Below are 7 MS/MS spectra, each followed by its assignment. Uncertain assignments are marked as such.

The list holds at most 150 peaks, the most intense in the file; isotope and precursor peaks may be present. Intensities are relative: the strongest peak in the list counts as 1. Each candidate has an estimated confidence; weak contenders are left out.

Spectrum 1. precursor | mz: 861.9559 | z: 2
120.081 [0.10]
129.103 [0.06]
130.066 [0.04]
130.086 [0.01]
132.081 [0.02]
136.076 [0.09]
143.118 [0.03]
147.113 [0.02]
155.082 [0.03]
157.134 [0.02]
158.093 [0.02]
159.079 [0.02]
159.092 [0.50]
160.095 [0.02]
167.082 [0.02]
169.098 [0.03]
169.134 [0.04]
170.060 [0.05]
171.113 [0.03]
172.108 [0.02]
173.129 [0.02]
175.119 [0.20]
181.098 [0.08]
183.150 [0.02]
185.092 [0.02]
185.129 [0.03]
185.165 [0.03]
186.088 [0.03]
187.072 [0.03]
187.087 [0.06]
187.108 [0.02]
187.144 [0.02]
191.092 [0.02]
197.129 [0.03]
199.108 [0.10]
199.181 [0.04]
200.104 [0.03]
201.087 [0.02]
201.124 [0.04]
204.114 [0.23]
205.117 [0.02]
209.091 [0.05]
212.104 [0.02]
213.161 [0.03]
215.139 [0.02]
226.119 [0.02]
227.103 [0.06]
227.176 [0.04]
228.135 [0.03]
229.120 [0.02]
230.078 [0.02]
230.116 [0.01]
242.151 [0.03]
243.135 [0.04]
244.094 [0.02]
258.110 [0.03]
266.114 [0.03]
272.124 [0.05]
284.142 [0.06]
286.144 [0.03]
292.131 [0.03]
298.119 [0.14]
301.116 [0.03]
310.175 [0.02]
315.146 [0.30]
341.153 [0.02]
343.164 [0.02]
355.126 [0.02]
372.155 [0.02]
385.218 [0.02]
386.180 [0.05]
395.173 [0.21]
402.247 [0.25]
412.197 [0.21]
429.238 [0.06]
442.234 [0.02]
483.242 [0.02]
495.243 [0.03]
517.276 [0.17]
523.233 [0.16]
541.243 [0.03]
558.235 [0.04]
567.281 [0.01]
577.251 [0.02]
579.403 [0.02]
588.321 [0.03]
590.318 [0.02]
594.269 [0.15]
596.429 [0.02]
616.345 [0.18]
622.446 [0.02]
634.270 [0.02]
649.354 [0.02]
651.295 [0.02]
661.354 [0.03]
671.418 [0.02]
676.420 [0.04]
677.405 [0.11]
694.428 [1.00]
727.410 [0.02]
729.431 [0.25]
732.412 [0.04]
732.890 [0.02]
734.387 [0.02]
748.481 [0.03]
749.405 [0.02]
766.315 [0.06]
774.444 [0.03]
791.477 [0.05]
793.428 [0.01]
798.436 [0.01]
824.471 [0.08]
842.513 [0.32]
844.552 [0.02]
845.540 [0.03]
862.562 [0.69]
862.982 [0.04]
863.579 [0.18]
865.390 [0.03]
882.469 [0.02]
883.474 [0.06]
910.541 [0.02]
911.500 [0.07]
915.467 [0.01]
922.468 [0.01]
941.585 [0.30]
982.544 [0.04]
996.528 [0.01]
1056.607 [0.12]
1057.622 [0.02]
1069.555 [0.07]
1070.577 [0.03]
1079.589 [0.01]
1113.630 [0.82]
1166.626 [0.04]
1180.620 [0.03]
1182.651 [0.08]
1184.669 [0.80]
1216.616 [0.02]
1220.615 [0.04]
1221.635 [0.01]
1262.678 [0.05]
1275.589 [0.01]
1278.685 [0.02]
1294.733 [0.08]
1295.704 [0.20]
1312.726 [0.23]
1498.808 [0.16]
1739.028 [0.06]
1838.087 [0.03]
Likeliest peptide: unassigned

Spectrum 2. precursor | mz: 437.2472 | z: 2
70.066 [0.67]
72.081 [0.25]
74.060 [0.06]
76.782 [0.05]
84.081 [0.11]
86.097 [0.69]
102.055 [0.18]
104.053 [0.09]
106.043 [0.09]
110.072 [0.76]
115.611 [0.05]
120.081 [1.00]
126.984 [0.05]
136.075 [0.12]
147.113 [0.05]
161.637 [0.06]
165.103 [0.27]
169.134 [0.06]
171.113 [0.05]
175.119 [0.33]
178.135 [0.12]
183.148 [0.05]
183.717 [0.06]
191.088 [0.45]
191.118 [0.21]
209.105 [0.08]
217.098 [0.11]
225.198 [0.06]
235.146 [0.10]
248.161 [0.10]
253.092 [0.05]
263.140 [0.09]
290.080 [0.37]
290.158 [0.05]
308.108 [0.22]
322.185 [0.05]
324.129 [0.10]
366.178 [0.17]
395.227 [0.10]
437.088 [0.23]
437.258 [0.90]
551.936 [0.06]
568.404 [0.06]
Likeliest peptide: unidentified

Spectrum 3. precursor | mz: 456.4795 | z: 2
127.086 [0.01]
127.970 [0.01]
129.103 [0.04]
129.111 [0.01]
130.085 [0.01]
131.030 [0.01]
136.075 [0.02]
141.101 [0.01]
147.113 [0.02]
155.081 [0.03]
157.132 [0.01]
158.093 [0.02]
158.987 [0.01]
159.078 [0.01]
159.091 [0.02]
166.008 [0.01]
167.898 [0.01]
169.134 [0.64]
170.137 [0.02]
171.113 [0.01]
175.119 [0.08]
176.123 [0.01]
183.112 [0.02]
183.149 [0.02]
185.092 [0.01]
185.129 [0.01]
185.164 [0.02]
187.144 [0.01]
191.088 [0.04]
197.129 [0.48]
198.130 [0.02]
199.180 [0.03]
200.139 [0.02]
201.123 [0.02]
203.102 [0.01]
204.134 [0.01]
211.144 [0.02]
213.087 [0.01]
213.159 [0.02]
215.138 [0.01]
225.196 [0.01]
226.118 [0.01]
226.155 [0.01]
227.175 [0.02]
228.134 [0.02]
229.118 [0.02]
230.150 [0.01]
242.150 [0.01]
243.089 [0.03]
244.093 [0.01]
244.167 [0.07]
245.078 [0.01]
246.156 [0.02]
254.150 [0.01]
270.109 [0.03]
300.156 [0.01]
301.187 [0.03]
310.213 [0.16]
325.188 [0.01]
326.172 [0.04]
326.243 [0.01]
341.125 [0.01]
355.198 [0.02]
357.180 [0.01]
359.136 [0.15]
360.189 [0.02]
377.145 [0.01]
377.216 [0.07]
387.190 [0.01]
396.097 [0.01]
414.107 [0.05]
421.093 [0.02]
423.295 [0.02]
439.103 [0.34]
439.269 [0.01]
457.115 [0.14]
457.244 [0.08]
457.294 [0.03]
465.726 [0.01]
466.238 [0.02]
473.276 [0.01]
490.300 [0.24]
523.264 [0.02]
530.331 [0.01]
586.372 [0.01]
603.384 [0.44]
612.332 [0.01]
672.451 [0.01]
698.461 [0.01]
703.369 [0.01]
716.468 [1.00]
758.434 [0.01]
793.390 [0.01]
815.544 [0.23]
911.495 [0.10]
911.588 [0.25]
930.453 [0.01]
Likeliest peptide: none found

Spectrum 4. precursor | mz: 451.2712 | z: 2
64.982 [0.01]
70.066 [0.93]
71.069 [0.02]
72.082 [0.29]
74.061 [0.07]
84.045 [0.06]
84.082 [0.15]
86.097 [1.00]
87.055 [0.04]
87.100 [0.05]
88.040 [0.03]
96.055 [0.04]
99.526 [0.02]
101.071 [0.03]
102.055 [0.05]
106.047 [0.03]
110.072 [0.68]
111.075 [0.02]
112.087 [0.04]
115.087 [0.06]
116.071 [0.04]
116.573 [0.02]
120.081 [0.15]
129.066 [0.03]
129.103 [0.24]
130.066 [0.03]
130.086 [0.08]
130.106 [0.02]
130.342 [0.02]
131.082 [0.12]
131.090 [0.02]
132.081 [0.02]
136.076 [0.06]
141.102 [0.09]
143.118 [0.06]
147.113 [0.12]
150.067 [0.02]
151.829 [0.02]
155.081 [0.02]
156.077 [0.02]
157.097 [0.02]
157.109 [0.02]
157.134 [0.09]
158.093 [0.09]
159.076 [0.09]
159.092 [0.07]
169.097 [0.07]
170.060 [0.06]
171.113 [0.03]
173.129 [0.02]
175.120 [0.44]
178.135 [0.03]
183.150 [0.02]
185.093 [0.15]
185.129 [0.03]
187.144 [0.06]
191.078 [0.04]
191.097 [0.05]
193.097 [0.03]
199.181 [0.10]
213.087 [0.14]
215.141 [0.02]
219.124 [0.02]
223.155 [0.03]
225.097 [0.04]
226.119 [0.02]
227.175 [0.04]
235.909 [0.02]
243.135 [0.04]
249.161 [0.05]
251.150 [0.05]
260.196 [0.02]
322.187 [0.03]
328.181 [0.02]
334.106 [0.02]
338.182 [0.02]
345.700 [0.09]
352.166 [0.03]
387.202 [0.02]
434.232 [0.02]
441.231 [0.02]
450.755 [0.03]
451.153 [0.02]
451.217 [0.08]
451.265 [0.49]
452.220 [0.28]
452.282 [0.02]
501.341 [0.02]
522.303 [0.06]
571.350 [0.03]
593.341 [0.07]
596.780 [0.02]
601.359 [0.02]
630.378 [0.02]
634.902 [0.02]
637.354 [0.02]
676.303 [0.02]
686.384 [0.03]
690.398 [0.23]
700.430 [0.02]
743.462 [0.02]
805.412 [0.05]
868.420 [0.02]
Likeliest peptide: SALELLQK
How sure: weak, 40%
Close rivals: n/a
Matched peaks: 147.113 is y1 +K | 501.341 is y4 +LLQ | 630.378 is y5 +E | 743.462 is y6 +L | 159.076 is b2 +SA | 129.103 is y1-H2O | 130.086 is y1-NH3 | 131.082 is a2 | 84.045 is E-H2O immonium | 84.082 is K-NH3 immonium | 86.097 is L/I immonium | 101.071 is Q immonium | 102.055 is E immonium | 87.100 is L/I immonium M+1 | 130.106 is y1-H2O M+1

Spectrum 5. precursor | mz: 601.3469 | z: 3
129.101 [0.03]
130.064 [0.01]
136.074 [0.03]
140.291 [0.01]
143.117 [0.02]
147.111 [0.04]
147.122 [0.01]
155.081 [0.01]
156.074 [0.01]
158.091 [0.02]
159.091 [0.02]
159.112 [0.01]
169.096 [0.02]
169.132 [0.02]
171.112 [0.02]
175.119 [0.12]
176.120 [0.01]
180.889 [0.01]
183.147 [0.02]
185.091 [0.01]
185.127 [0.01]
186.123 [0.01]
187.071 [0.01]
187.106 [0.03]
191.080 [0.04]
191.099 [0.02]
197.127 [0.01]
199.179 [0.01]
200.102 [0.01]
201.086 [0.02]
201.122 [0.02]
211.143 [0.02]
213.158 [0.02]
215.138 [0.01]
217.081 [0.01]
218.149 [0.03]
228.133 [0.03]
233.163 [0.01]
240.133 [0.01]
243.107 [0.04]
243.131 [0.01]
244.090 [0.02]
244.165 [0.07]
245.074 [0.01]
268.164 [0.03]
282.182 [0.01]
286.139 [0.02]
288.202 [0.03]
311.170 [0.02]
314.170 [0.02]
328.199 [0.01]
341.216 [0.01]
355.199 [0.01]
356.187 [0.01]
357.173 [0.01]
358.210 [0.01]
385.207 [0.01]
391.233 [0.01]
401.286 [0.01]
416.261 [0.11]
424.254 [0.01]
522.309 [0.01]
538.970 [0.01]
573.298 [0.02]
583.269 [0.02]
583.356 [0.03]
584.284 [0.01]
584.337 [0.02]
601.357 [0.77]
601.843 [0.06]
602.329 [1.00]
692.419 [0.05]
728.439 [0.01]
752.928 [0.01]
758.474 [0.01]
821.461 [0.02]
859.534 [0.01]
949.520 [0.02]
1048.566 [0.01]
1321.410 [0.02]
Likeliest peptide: no peptide assigned

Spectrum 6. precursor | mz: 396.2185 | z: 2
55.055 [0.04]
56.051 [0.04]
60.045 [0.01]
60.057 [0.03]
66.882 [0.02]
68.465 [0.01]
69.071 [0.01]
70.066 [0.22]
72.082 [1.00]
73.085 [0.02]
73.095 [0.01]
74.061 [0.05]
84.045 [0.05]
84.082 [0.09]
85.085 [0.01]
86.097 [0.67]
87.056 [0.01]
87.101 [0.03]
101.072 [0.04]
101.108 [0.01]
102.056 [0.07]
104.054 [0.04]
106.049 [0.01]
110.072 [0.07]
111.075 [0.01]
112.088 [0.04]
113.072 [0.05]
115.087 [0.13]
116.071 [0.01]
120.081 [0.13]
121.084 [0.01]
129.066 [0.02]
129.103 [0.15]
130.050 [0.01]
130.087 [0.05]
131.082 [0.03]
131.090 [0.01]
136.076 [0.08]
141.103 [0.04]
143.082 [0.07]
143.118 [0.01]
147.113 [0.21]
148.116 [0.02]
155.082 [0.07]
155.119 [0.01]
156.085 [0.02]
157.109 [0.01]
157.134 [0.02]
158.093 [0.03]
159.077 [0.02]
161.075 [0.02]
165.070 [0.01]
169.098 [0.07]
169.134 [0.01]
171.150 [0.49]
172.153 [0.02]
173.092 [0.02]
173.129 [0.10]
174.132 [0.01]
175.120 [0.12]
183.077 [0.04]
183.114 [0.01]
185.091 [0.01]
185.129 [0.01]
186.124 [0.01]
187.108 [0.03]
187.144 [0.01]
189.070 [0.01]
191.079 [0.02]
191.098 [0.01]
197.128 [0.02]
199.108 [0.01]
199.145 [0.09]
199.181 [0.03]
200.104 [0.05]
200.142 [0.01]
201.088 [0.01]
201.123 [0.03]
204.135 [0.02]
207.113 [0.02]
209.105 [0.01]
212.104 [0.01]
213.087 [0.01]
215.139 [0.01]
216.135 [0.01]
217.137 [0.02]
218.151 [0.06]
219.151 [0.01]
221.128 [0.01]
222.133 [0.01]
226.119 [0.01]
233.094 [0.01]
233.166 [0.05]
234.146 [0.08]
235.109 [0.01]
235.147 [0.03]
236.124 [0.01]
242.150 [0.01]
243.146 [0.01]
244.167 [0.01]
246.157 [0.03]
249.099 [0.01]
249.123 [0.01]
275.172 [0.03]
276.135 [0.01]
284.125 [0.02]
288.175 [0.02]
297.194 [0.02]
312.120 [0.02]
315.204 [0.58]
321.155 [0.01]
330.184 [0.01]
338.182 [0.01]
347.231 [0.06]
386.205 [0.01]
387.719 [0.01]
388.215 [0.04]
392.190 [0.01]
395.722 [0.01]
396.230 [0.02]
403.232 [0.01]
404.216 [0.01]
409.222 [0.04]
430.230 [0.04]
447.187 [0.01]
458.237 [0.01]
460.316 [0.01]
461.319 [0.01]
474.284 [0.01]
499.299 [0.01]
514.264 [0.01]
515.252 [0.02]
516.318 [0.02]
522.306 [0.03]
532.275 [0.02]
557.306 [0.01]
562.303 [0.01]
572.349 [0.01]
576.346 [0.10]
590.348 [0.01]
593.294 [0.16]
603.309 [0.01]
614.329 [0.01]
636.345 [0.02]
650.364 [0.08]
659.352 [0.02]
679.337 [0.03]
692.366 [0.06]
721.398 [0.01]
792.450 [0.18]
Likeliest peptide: VVYDPAK
How sure: strong, 95%
Close rivals: n/a
Chemical formula: C37H58N8O11
Backbone bonds with an ion: 6 of 6
Matched peaks: 147.113 is y1 +K | 218.151 is y2 +A | 315.204 is y3 +P | 430.230 is y4 +D | 593.294 is y5 +Y | 692.366 is y6 +V | 199.145 is b2 +VV | 129.103 is y1-H2O | 130.087 is y1-NH3 | 200.142 is y2-H2O | 201.123 is y2-NH3 | 297.194 is y3-H2O | 171.150 is a2 | 141.103 is int(PA-CO) | 169.098 is int(PA) | 185.091 is int(DP-CO) | 213.087 is int(DP) | 284.125 is int(DPA) | 447.187 is int(YDPA) | 70.066 is P immonium | 72.082 is V immonium | 84.082 is K-NH3 immonium | 101.108 is K immonium | 136.076 is Y immonium | 73.085 is V immonium M+1 | 85.085 is K-NH3 immonium M+1 | 131.090 is y1-NH3 M+1 | 148.116 is y1 M+1 | 172.153 is a2 M+1 | 219.151 is y2 M+1

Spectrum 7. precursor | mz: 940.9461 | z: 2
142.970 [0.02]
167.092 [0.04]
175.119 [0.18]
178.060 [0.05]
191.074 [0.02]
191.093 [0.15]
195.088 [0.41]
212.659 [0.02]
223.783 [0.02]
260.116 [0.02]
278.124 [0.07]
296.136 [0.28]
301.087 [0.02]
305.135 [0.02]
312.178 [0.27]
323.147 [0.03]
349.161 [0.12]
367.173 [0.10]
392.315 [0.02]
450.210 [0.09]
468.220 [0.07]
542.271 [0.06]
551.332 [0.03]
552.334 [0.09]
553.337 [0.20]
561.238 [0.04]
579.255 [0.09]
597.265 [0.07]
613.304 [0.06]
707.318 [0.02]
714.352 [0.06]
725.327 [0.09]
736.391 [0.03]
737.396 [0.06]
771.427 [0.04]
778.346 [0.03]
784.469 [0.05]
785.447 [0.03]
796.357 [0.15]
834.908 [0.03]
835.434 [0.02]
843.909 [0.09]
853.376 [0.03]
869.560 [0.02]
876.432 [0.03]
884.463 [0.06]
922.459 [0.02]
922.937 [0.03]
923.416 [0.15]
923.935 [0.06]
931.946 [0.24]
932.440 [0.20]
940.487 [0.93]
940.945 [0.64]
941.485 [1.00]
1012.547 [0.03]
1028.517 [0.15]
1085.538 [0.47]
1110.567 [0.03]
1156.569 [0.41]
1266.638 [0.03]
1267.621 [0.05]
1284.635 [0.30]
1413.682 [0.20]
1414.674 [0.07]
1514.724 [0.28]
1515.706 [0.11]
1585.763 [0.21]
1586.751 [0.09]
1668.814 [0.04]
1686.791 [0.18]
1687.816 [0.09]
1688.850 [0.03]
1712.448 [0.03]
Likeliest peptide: no peptide assigned

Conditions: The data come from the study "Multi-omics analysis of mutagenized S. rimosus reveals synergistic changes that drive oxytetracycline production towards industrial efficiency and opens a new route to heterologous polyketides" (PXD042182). Organism: Streptomyces rimosus subsp. rimosus. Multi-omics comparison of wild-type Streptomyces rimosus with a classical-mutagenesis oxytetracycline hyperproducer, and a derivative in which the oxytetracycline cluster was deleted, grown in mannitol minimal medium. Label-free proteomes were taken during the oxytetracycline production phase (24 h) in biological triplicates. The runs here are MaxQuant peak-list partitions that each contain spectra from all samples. Proteolysis was carried out with trypsin. These spectra were measured on Q Exactive HF. Fragments with a clear isotope pattern were recalculated as singly charged ions.